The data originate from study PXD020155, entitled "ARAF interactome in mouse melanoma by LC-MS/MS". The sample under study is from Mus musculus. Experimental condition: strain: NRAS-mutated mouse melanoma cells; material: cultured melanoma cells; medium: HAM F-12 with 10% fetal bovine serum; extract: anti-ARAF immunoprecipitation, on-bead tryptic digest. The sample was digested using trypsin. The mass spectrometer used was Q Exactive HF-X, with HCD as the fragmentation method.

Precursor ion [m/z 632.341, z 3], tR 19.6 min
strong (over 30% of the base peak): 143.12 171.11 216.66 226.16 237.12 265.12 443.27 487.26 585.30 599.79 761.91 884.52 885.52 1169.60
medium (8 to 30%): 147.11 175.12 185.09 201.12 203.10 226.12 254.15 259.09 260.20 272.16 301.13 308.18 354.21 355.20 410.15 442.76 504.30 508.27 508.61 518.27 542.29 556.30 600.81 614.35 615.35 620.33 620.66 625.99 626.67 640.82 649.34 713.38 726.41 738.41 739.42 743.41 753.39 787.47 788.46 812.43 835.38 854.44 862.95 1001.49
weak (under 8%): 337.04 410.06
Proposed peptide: AVTTPKQPAGSNQKPQSR
Reliability: secure, 99%
PTMs: none; Formula: C79H135N27O27; Monoisotopic mass: 1894.0021 Da; Intensity explained: 47%; Bonds covered: 11 of 17; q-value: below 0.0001; Protein match: Nucleolar and coiled-body phosphoprotein 1 (Nolc1, E9Q5C9); Position in protein: 408-425
Peak labels: 143.12 = a2+, 171.11 = b2+, 175.12 = y1+, 185.09 = TT-H2O internal, 201.12 = VT internal, 203.10 = TT internal, 226.12 = QP internal, 226.16 = PK internal, 254.15 = b3-H2O+, 272.16 = b3+, 308.18 = y5++, 354.21 = PKQ internal, 355.20 = b4-H2O+, 487.26 = y4+, 585.30 = y11++, 615.35 = y5+, 626.67 = precursor-NH3+++, 640.82 = b13++, 649.34 = y12++, 713.38 = y13++, 726.41 = b7+, 743.41 = y6+, 753.39 = b15++, 761.91 = y14++, 812.43 = y15++, 854.44 = y16-NH3++, 862.95 = y16++, 1169.60 = y11+